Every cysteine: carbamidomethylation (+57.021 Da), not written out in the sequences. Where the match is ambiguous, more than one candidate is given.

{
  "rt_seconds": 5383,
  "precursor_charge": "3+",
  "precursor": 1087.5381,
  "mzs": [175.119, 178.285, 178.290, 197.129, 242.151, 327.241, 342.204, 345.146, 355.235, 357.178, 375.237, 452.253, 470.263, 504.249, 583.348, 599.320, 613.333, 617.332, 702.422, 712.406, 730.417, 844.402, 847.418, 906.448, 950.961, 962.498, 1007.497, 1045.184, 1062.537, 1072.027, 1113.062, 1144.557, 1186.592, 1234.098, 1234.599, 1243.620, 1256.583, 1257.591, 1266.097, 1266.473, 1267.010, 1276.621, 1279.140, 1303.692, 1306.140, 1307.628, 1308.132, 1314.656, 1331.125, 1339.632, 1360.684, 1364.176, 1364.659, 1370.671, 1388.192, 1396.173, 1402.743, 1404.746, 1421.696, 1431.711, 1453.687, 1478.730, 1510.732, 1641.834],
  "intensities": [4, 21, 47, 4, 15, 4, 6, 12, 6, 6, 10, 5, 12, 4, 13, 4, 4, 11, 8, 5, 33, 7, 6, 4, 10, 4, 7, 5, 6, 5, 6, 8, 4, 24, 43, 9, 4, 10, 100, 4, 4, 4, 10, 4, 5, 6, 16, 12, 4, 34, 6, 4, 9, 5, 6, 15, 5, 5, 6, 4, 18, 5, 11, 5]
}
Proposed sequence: GALLDLFPM(ox)GSELPYRLDFFDDEIDSLR
Confidence: strong
Elemental formula: C148H222N34O47S; Calculated mass: 3259.5747 Da; Matched intensity: 63%; Bond coverage: 12 of 27; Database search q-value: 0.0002; From protein: Transcription-repair-coupling factor (mfd, P30958); Taxon: Escherichia coli; Measured neutral mass: 3259.592 Da
Ions assigned: 1266.097 [y21++]; 1234.599 [y21-CH4SO++ isotope]; 1339.632 [y22++]; 730.417 [b7]; 1234.098 [y21-CH4SO++]; 1453.687 [y24++]; 1308.132 [y22-CH4SO++ isotope]; 242.151 [b3]; 1396.173 [y23++]; 583.348 [b6]; 470.263 [b5]; 1257.591 [y21-NH3++]; 375.237 [y3]; 950.961 [y15++]; 702.422 [a7]; 1007.497 [y16++]; 1421.696 [y24-CH4SO++]; 342.204 [internal LLD]; 1307.628 [y22-CH4SO++]; 355.235 [b4]; 847.418 [y7]; 1360.684 [b13]; 712.406 [b7-H2O]; 452.253 [b5-H2O]; 1072.027 [y17++]; 327.241 [a4]; 1364.176 [y23-CH4SO++]; 1256.583 [y10]; 1331.125 [y22-NH3++]; 175.119 [y1]

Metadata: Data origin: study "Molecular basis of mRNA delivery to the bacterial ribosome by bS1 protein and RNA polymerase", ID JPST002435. Organism: Escherichia coli. The sample: fraction: peptide SEC fraction 6. Digest: trypsin. Mass spectrometer Orbitrap Fusion Lumos, fragmentation HCD.